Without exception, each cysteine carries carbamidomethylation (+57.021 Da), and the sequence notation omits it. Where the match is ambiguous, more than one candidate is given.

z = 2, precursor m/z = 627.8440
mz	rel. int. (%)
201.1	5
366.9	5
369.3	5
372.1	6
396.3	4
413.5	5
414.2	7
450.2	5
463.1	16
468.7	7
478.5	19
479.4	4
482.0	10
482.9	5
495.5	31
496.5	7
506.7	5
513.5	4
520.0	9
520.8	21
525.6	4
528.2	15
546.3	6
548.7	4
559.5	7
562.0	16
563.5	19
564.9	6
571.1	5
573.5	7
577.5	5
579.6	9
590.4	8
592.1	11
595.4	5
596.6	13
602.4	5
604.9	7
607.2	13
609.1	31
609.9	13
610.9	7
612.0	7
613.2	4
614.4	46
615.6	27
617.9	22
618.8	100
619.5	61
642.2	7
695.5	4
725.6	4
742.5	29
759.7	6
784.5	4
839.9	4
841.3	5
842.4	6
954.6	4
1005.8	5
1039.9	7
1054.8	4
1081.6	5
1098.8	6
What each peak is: 614.4 [y5], 742.5 [y6], 478.5 [y8^2], 528.2 [y9^2], 563.5 [y10^2], 201.1 [b2], 414.2 [b4], 396.3 [b4-18], 618.8 [parent-18^2]
Matches:
#1 EAVNVKPQVDR - near certain
Modified residues: none; Mass error: +0.5 ppm; Explained intensity: 32%; Bonds covered: 6 of 10; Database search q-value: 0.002; From protein: Adenosylhomocysteinase (M408DRAFT_325708, A0A0C3BS94); Location: 291-301

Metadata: The biological source of the sample is Serendipita vermifera MAFF 305830. The sample: method: 2D LC-MS/MS, LTQ Orbitrap. Digestion: trypsin. Fragment m/z values are accurate only to about 0.5.